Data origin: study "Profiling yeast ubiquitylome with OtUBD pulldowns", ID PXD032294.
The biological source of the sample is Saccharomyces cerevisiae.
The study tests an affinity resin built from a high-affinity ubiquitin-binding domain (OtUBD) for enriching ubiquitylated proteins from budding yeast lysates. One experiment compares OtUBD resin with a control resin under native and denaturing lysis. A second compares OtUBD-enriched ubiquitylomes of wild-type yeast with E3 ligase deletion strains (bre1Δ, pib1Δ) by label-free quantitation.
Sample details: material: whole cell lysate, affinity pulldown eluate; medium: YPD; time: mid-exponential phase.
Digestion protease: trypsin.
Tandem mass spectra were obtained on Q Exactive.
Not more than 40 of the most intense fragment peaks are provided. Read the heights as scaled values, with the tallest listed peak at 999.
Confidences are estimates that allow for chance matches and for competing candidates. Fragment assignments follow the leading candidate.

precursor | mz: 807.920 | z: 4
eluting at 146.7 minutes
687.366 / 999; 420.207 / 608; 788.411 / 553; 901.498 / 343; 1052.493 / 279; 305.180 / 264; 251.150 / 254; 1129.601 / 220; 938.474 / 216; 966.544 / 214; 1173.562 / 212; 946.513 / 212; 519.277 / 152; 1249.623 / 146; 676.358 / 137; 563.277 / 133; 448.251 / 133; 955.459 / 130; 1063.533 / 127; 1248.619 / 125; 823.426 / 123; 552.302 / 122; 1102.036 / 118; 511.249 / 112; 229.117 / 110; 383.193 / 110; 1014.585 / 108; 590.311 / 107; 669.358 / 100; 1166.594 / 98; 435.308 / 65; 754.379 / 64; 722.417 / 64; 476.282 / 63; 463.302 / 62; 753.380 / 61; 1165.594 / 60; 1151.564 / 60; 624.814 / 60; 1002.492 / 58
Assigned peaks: 229.117 internal DL, 251.150 internal LH, 305.180 y3, 383.193 internal PAVN(deam), 420.207 y4, 435.308 a4, 463.302 b4, 519.277 y5, 552.302 b10(2+), 590.311 y6, 669.358 y7-H2O, 687.366 y7, 722.417 b7, 788.411 y8, 901.498 y9, 966.544 b9, 1014.585 y10, 1063.533 y19(2+), 1129.601 y11
ID: IVLHTASPFHFETTNFEKDLLTPAVN(deam)GTK
Confidence: 0.90
Also possible: none found
Calculated mass: 3227.6503 Da
Explained intensity: 64%
Cleavages seen: 13 of 28
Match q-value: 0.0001
Source protein: NADPH-dependent aldehyde reductase ARI1 (ARI1, P53111)
Protein positions: 81-109
Species: Saccharomyces cerevisiae